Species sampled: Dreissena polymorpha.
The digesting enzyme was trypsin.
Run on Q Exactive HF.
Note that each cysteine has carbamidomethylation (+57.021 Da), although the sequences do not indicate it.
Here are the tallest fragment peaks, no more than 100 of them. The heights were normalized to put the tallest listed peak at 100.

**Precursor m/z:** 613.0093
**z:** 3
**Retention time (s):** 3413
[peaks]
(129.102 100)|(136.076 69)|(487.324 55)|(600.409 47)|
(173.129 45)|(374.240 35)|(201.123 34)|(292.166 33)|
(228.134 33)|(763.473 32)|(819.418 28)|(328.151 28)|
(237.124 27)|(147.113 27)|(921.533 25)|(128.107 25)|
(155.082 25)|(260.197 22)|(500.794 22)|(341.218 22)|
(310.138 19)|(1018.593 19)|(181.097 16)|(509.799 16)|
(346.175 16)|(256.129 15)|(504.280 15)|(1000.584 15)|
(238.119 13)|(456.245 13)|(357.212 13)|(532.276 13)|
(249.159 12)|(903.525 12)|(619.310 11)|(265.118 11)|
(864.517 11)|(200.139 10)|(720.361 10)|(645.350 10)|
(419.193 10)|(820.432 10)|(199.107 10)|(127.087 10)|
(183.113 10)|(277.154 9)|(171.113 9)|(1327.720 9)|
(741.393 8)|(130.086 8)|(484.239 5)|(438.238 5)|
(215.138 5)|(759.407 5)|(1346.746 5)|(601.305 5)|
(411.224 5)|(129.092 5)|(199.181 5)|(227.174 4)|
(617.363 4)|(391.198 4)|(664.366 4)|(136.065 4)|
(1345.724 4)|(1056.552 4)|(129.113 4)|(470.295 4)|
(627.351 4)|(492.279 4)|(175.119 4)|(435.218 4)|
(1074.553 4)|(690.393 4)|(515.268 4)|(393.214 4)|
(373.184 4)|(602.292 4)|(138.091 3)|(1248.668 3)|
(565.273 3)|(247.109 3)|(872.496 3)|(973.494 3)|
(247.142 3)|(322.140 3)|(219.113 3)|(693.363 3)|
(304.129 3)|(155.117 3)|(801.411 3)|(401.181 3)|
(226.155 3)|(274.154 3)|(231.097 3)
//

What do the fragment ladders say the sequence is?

For the precursor at m/z 613.0093 in charge state 3+, the neutral mass is 1836.006 Da.

For the y series, read from the C-terminus and start from water plus a proton (19.018):
y1 147.113: +128.095 = K
y2 260.197: +113.084 = L/I
y3 374.240: +114.043 = N
y4 487.324: +113.084 = L/I
y5 600.409: +113.085 = L/I
y6 763.473: +163.064 = Y
y7 864.517: +101.044 = T
y8 921.533: +57.016 = G
y9 1018.593: +97.060 = P
y11 1248.668: +230.075 = possibly E + T (order not shown)
y12 1345.724: +97.056 = P
Delta mass, final y ion to intact peptide (MH+): 491.29 = a stretch of undetermined residues

Here is the b series, read from the N-terminus and starting from a proton (1.007):
b2 201.123: +200.116 = possibly L/I + S, or T + V (order not shown)
b4 492.279: +291.156 = possibly K + Y (order not shown)
b? 819.418: +327.139 = a stretch of undetermined residues
b? 973.494: +154.076 = possibly G + P (order not shown)
b? 1074.553: +101.059 = T

That gives {200.116}{291.156}P{230.075}PGTYLLNLK; these steps do not settle the rest. L is written for L/I.

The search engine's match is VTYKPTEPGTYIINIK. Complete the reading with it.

- VT: calculated 200.116, observed 200.116
- YK: calculated 291.158, observed 291.156
- TE: calculated 230.090, observed 230.075
Calculated mass 1836.003 Da; observed 1836.006 Da.

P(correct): 99%
Peak identities:
- 129.102: y1-H2O
- 136.076: Imm-Y
- 487.324: y4
- 600.409: y5
- 173.129: a2
- 374.240: y3
- 201.123: b2
- 292.166: internal YK
- 228.134: internal IN
- 763.473: y6
- 819.418: b7
- 328.151: internal PTE
- 237.124: internal TY-CO
- 147.113: y1
- 921.533: y8
- 155.082: internal PG
- 260.197: y2
- 500.794: y9-H2O++
- 341.218: internal IIN
- 310.138: internal PTE-H2O
- 1018.593: y9
- 181.097: internal PT-H2O
- 509.799: y9++
- 346.175: b3-H2O
- 256.129: internal PGT
- 504.280: internal YIIN
- 1000.584: y9-H2O
- 238.119: internal PGT-H2O
- 456.245: internal KPTE
- 357.212: y3-NH3
- 532.276: internal PGTYI
- 249.159: internal YI-CO
- 903.525: y8-H2O
- 619.310: b11++
- 265.118: internal TY
- 864.517: y7
- 200.139: internal IN-CO
- 419.193: internal PGTY
- 199.107: internal PT
- 127.087: internal PG-CO
- 183.113: b2-H2O
- 277.154: internal YI
- 171.113: internal PT-CO
- 1327.720: y12-H2O
- 130.086: y1-NH3
- 199.181: internal II-CO
- 227.174: internal II
- 664.366: y12-H2O++
- 1345.724: y12
- 470.295: y4-NH3
- 492.279: b4
- 1074.553: b10
- 393.214: internal TYK
- 1248.668: y11
- 247.109: internal TY-H2O
- 973.494: b9
- 322.140: internal GTY
- 304.129: internal GTY-H2O
- 801.411: b7-H2O
- 226.155: internal KP
- 231.097: internal TE